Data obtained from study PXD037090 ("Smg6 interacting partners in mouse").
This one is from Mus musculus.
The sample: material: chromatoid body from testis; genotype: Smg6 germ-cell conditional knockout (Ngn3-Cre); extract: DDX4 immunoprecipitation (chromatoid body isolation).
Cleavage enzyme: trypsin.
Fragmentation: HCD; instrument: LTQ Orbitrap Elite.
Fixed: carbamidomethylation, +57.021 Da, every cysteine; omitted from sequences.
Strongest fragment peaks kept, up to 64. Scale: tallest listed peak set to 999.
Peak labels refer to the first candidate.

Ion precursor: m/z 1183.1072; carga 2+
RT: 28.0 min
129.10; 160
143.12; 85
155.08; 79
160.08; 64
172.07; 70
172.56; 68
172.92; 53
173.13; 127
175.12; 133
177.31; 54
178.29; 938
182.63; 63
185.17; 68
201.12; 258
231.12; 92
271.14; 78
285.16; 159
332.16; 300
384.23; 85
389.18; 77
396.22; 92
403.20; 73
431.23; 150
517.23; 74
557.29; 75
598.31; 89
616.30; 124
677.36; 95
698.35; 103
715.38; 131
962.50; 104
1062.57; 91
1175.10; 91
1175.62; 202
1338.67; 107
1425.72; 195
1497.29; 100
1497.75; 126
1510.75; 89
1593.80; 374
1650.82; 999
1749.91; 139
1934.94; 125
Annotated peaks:
m/z 175.12: y1
m/z 962.50: y8
m/z 1175.62: y10
m/z 1338.67: y11
m/z 1425.72: y12
m/z 1593.80: y14
m/z 1650.82: y15
m/z 1749.91: y16
m/z 201.12: b2
m/z 332.16: b3
m/z 431.23: b4
m/z 616.30: b6
m/z 715.38: b7
m/z 598.31: b6-H2O
m/z 698.35: b7-NH3
m/z 173.13: a2
m/z 155.08: int(GP)
m/z 231.12: int(VM)
m/z 271.14: int(NVG)
m/z 285.16: int(VAN)
Match: TVMVANVGPASYNVEETLTTLR 99%
Precursor error: +0.1 ppm
Explained intensity: 58%
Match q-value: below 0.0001
From protein: Kinesin-like protein KIF3B (Kif3b, Q61771)
Protein positions: 311-332
Neutral mass: 2364.200 Da
Residues whose order the peaks leave open: T1-V2, A5-N6, P9-A10, N13-V14, E15-L21